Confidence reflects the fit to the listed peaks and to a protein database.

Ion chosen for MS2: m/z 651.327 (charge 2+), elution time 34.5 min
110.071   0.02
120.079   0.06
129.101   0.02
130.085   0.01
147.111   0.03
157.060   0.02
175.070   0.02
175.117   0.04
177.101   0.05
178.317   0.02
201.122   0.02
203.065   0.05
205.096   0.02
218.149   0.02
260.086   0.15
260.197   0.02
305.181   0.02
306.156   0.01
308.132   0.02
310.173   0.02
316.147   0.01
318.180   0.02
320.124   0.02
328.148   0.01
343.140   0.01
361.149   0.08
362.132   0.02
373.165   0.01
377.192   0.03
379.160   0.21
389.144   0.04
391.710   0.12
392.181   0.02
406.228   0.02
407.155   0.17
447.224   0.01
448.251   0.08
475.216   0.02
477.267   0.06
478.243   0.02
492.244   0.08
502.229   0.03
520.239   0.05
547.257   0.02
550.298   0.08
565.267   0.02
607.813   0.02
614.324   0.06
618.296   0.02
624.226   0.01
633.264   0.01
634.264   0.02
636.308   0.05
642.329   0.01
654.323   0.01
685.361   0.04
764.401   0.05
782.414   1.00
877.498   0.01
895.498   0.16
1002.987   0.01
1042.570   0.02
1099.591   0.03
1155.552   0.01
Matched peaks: immonium H (110.071), immonium F (120.079), y1-H2O (129.101), y1-NH3 (130.085), y1 (147.111), a2 (175.070), int GF-CO (177.101), y2-NH3 (201.122), b2 (203.065), int GF (205.096), y2 (218.149), b3 (260.086), y3 (305.181), int PAH (306.156), int GFL (318.180), int DGF (320.124), int PAHA (377.192), a4 (379.160), b4-H2O (389.144), y8(2+) (391.710), y4 (406.228), b4 (407.155), y9(2+) (448.251), y5 (477.267), int PAHAT (478.243), a5 (492.244), b5-H2O (502.229), b5 (520.239), y11(2+) (550.298), int PAHATS (565.267), y12(2+) (607.813), y6 (614.324), precursor-H2O(2+) (642.329), y7 (685.361), y8-H2O (764.401), y8 (782.414), y9-H2O (877.498), y9 (895.498), y10 (1042.570), y11 (1099.591), b12 (1155.552)
Putative peptide: SDGFLPAHATSAK
Confidence in the match: 99%
Competing matches: none
Chemical formula: C57H88N16O19
Cleavages seen: 12 of 12
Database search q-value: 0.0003

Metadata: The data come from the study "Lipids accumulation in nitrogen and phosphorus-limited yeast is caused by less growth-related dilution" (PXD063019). Species listed for the study: Yarrowia lipolytica and Rhodotorula toruloides. Sample conditions: strain: IFO0880; material: cells; method: label-free data-dependent acquisition, Orbitrap Fusion Lumos. Proteolysis: trypsin. Fragmentation technique: HCD.